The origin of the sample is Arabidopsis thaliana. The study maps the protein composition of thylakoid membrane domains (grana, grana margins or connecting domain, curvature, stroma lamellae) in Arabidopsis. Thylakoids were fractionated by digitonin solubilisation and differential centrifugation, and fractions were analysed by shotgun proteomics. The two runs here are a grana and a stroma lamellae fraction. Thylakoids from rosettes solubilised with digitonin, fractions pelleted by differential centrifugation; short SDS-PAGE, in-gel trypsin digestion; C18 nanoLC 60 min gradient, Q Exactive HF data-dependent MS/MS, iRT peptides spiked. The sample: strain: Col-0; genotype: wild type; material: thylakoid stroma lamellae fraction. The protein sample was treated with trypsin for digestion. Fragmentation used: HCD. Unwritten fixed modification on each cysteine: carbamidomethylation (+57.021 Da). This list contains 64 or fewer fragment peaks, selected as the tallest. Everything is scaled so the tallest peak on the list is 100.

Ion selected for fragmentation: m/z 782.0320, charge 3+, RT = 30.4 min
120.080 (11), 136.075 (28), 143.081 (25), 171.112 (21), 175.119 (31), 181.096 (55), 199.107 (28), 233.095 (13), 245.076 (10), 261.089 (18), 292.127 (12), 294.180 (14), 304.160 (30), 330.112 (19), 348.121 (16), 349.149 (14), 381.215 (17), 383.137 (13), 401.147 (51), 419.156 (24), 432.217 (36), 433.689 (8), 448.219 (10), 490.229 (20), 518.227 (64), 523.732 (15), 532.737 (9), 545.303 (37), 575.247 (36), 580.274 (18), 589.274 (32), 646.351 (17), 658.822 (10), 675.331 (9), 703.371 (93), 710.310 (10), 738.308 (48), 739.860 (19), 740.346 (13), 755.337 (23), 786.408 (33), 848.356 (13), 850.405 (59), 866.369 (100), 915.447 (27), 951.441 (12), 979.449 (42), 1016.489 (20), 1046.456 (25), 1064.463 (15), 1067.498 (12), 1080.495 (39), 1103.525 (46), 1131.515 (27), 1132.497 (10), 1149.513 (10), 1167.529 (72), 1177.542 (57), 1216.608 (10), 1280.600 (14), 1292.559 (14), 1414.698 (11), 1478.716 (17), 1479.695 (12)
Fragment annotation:
imm Y	136.075
AV internal	171.112
y1	175.119
PT-H2O internal	181.096
PT internal	199.107
a2	233.095
b2	261.089
YQ internal	292.127
y2	304.160
b3-H2O	330.112
b3	348.121
GYQ internal	349.149
b4-H2O	401.147
b4	419.156
y3	432.217
VGYQ internal	448.219
y8^2	490.229
b5	518.227
y4	545.303
b6	575.247
y5	646.351
y6	703.371
b7	738.308
y13^2	739.860
y7-CH4SO	786.408
b8-H2O	848.356
y7	850.405
b8	866.369
y8-CH4SO	915.447
y8	979.449
b10-H2O	1046.456
b10	1064.463
y9	1080.495
y10-CH4SO	1103.525
y10-H2O	1149.513
y10	1167.529
b11	1177.542
y11-CH4SO	1216.608
y13	1478.716
Best hit: M[+31.9898]PSAVGYQPTLSTEM[+15.9949]GTLQER
Certainty: strong
Precursor error: +0.8 ppm | Cleavages seen: 18 of 20 | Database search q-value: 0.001 | Organism: Arabidopsis thaliana | Observed mass: 2343.074 Da | Residues whose order the peaks leave open: M1-P2, P9-T10